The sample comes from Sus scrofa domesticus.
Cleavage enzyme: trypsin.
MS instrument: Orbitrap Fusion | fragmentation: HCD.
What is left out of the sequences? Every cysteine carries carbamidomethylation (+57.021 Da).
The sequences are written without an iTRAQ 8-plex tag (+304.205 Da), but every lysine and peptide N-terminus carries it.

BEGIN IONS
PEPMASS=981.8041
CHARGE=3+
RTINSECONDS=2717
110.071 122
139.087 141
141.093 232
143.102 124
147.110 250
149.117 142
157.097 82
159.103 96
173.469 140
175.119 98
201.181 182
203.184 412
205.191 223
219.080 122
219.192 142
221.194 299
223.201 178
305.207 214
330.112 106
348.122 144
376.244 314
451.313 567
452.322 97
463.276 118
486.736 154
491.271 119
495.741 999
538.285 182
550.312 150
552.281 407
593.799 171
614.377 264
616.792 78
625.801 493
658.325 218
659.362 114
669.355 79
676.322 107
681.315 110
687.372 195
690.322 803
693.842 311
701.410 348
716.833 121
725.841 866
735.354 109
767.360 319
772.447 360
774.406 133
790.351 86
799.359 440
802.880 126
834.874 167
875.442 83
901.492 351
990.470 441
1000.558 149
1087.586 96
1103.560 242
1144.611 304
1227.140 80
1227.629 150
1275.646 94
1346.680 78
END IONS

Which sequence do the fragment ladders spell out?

The 3+ precursor ion, m/z 981.8041, has neutral mass 2942.390 Da.

y series from the C-terminal end, starting value H2O + H+ (19.018):
y1 451.313: +432.295 = K(+304.21)
y2 614.377: +163.064 = Y
y3 701.410: +87.033 = S
y4 772.447: +71.037 = A
y5 901.492: +129.045 = E
y6 1000.558: +99.066 = V
y7 1087.586: +87.028 = S
y8 1144.611: +57.025 = G
y9 1275.646: +131.035 = M
y10 1346.680: +71.034 = A
Intact peptide (MH+) less the final y ion: 1596.72 = an open gap

The b-ion series, read from the N-terminus, with a start of 1.007 (one proton):
b1 376.244: +375.237 = A with the terminal +304.21
b2 463.276: +87.032 = S
b3 550.312: +87.036 = S
b4 687.372: +137.060 = H
b5 774.406: +87.034 = S
b6 875.442: +101.036 = T
b7 990.470: +115.028 = D
b8 1103.560: +113.090 = L/I

From b 1103.560, y 1346.680 and the neutral mass: 494.17 = an open gap

From these steps alone: ASSHSTDL(494.17 Da)AMGSVEASYK. Mass does not tell L from I, so L stands for either.

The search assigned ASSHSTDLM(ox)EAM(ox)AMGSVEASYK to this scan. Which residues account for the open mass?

494.17 Da is M(ox)EAM(ox), whose residues add up to 494.151.
Whole peptide: calculated 2942.392 Da, measured 2942.390.

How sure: 99%
Interpreted peaks: y1 451.31 | y2 614.38 | y3 701.41 | y4 772.45 | y5 901.49 | y6 1000.56 | y7 1087.59 | y8 1144.61 | y9 1275.65 | y10 1346.68 | b1 376.24 | b2 463.28 | b3 550.31 | b4 687.37 | b5 774.41 | b6 875.44 | b7 990.47 | b7 2+ 495.74 | b8 1103.56 | b8 2+ 552.28 | b9 2+ 625.80 | b10 2+ 690.32 | b11 2+ 725.84 | b12 2+ 799.36 | b13 2+ 834.87 | b4-H2O 669.36 | b7-H2O 2+ 486.74 | b9-H2O 2+ 616.79 | b10-H2O 2+ 681.32 | b11-H2O 2+ 716.83 | b12-H2O 2+ 790.35 | internal-AM(ox) 219.08 | internal-M(ox)EA-H2O 330.11 | internal-M(ox)EA 348.12 | Imm-H 110.07